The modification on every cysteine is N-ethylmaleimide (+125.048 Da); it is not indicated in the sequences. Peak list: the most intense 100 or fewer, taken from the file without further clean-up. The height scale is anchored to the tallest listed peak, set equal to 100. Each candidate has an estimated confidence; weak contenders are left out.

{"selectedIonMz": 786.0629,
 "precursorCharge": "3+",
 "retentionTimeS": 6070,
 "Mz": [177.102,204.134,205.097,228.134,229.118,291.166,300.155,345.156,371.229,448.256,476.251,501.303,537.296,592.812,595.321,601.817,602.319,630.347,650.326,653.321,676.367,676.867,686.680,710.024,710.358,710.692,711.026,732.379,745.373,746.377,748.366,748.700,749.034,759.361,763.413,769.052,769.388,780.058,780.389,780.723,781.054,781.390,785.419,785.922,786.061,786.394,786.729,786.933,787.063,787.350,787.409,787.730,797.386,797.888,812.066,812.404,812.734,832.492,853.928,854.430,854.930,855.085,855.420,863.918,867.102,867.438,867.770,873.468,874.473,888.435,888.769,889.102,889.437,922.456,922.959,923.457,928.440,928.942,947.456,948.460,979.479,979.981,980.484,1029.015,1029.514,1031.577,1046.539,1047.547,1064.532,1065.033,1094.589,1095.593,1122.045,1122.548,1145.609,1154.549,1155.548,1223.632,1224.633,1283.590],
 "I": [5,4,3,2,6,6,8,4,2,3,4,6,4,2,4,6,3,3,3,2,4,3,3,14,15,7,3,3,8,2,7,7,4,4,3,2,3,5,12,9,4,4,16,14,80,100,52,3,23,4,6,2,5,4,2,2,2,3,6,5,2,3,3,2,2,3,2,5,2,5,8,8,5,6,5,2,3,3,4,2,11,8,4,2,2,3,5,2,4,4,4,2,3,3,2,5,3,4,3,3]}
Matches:
1. IDAVNHLFEDESLKDEPLSGK (99%)
PTMs: none
Molecular formula: C103H162N26O37
Mass error: +3.2 ppm
Bonds covered: 15 of 20
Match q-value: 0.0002
Observed mass: 2355.167 Da
Residues the ladder does not order: F8-D10, S12-L13, P17-L18, G20-K21
Fragment matches:
  786.394 precursor^3+ isotope
  786.061 precursor^3+
  786.729 precursor^3+ 2nd isotope
  787.063 precursor^3+ 3rd isotope
  710.358 y19^3+ isotope
  710.024 y19^3+
  780.389 precursor-NH3^3+
  979.479 y17^2+
  780.723 precursor-NH3^3+ isotope
  979.981 y17^2+ isotope
  300.155 b3
  745.373 y7
  748.700 y20^3+ isotope
  710.692 y19^3+ 2nd isotope
  748.366 y20^3+
  922.456 y16^2+
  601.817 y11^2+
  501.303 y5
  291.166 y3
  229.118 b2
  853.928 y15^2+
  873.468 y8
  780.058 precursor-H2O^3+
  797.386 y14^2+
  854.430 y15^2+ isotope
  922.959 y16^2+ isotope
  1154.549 b10
  797.888 y14^2+ isotope
  781.054 precursor-NH3^3+ 2nd isotope
  980.484 y17^2+ 2nd isotope
  204.134 y2
  749.034 y20^3+ 2nd isotope
  781.390 precursor-NH3^3+ 3rd isotope
  1064.532 y19^2+
  1065.033 y19^2+ isotope
  537.296 y10^2+
  928.942 b16^2+ isotope
  1122.548 y20^2+ isotope
  1122.045 y20^2+
  602.319 y11^2+ isotope
  650.326 b6
  763.413 b7
  711.026 y19^3+ 3rd isotope
  928.440 b16^2+
  630.347 y6
  1155.548 b10 isotope
  1283.590 b11
  923.457 y16^2+ 2nd isotope
  1029.514 y18^2+ isotope
  746.377 y7 isotope
  854.930 y15^2+ 2nd isotope
  863.918 b15^2+
  1029.015 y18^2+
  874.473 y8 isotope
  592.812 y11-H2O^2+
Likely interfering peptide: GFTGITQEYERPQM[Oxidation]PELVVNTHGYTVR, charge 4, m/z 785.39; its peaks: b2 205.097, b5 476.251, y5 595.321, y6 732.379, y9 1046.539, y10 1145.609

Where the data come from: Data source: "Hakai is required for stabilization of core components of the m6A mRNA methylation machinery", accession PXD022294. The analysed material came from Drosophila melanogaster. The sample: strain: S2R+; material: cells; silac mix: Hakai knockdown (heavy) vs lacZ control knockdown (light), forward. Cleavage enzyme: trypsin. Precursors were fragmented using HCD; instrument: Q Exactive Plus.